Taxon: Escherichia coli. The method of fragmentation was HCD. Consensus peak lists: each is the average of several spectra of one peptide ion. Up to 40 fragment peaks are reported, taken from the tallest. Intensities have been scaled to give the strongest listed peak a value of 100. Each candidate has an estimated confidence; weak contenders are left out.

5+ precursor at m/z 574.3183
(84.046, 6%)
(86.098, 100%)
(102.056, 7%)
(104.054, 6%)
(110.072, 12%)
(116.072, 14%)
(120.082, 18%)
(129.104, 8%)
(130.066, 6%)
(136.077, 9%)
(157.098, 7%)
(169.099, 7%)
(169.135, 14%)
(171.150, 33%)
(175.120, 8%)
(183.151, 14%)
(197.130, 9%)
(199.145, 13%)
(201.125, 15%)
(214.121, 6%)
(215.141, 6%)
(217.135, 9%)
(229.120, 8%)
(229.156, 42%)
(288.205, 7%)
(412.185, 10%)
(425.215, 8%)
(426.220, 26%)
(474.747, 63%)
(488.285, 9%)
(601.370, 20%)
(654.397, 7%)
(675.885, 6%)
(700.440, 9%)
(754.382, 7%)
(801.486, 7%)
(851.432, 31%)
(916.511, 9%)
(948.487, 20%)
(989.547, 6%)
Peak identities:
175.120  y1
654.397  y6
675.885  y13++
229.120  b2
201.125  a2
84.046  immonium E-H2O
86.098  immonium L/I
102.056  immonium E
Candidate: DLAANPIPVLDGELVGALRPSDAPLTPR
Confidence in the match: tentative, 60%